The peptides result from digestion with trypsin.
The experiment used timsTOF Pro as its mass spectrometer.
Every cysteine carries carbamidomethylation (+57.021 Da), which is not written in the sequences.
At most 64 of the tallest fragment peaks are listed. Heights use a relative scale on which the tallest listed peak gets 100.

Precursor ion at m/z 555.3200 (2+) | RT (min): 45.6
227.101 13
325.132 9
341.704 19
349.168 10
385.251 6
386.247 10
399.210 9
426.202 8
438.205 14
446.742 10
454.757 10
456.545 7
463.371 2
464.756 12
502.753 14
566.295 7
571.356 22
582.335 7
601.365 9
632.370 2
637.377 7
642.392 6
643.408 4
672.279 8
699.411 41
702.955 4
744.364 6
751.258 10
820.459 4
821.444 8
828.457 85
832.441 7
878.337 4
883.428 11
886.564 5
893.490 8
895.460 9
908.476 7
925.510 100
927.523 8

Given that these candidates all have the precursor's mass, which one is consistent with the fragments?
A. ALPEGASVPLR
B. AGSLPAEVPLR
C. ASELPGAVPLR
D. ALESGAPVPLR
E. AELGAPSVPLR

Option A.

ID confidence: 99%
Ions assigned: 385.251 = y3, 571.356 = y5, 642.392 = y6, 699.411 = y7, 828.457 = y8, 925.510 = y9, 908.476 = y9-NH3, 227.101 = internal PE